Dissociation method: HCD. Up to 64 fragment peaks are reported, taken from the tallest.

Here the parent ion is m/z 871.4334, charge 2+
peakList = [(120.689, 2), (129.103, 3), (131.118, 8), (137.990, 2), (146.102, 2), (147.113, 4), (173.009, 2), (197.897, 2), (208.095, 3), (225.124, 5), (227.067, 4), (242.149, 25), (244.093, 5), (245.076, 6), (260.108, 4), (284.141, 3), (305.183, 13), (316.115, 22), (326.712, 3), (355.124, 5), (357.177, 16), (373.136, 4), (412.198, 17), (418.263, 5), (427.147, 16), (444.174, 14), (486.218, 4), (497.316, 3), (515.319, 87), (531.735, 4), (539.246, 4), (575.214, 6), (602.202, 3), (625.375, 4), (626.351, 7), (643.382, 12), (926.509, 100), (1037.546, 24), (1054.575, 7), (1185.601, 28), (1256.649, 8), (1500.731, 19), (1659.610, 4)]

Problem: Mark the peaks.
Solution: y8 (926.51), y5 (515.32), y10 (1185.60), b2 (242.15), y9-NH3 (1037.55), int(DEA) (316.12), y13 (1500.73), int(QPW) (412.20), b3 (357.18), int(QDEA) (444.17), y3 (305.18), y6 (643.38), y11 (1256.65), y6-NH3 (626.35), y9 (1054.58), int(DE) (245.08), int(QDE-H2O) (355.12), int(QD) (244.09), b2-NH3 (225.12), y4 (418.26), int(QDE) (373.14), int(MQ) (260.11), y6-H2O (625.38), y1 (147.11), b5-H2O (539.25), int(DE-H2O) (227.07), b4 (486.22), y5-H2O (497.32), int(PW) (284.14), y1-H2O (129.10)

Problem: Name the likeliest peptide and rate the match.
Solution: IQDEAMQPWQPLGTK
Probability: 99%

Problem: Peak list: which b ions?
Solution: b2, b3 and b4.

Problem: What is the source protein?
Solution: Galactosylceramide sulfotransferase (GAL3ST1, Q99999), residues 357 to 371.

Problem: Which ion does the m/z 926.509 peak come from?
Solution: The ion observed at m/z 926.509 is y8. It represents the last 8 residues (PWQPLGTK), charge 1+.

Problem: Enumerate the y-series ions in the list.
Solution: y1, y3, y4, y5, y6, y8, y9, y10, y11 and y13.